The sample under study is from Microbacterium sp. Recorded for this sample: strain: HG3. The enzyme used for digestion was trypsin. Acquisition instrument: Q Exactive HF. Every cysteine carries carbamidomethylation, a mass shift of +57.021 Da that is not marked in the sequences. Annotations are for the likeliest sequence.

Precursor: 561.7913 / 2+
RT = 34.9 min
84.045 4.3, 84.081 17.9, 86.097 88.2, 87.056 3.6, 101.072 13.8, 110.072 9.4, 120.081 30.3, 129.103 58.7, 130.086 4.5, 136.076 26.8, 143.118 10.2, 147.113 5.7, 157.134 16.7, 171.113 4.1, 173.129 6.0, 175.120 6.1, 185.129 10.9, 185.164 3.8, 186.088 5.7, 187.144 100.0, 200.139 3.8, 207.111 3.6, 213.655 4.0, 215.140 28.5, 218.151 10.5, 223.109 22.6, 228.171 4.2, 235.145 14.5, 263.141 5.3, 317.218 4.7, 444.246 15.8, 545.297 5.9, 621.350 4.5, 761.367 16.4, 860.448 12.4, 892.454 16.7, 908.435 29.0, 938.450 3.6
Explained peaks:
| m/z | ion |
|---|---|
| 84.05 | immonium E-H2O |
| 84.08 | immonium K-NH3 |
| 86.10 | immonium L/I |
| 120.08 | immonium F |
| 129.10 | y1-H2O |
| 130.09 | y1-NH3 |
| 147.11 | y1 |
| 187.14 | a2 |
| 200.14 | y2-H2O |
| 215.14 | b2 |
| 218.15 | y2 |
| 444.25 | y4 |
| 545.30 | y5 |
| 761.37 | y7 |
| 908.44 | y8 |
First choice: TLFSETPEAK
Chance of being right: 90%
Mods: none; Formula: C50H79N11O18; Monoisotopic mass: 1121.5605 Da; Backbone bonds with an ion: 6 of 9; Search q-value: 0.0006; Protein: UvrABC system protein A (uvrA, A0AAJ5VDV8); Protein positions: 725-734; Residues the ladder does not order: T1-L2, S4-E5, P7-E8